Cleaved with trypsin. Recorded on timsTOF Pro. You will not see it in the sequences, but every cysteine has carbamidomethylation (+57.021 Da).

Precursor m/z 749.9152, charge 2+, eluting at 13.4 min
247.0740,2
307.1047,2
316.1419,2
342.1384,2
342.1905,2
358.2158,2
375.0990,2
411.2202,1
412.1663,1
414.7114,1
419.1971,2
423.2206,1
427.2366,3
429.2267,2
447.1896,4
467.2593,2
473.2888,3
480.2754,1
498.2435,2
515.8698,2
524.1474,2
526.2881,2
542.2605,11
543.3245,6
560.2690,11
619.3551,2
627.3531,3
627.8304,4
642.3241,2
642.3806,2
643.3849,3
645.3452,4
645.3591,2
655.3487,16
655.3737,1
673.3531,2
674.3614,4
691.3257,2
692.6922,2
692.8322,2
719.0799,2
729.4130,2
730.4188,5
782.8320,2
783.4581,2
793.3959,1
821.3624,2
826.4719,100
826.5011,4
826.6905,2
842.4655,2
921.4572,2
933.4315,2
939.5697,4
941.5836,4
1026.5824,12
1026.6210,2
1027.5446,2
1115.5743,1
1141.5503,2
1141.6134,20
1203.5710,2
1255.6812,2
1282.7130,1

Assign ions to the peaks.
543.3245 (y5+); 642.3806 (y6+); 729.4130 (y7+); 826.4719 (y8+); 939.5697 (y9+); 1026.5824 (y10+); 1141.6134 (y11+); 358.2158 (b3+); 560.2690 (b5+); 673.3531 (b6+); 1027.5446 (b10+); 526.2881 (y5-NH3+); 542.2605 (b5-H2O+); 655.3487 (b6-H2O+); 645.3591 (a6+)

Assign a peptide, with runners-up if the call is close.
1. MLIDSIPSVAPTVR - 99%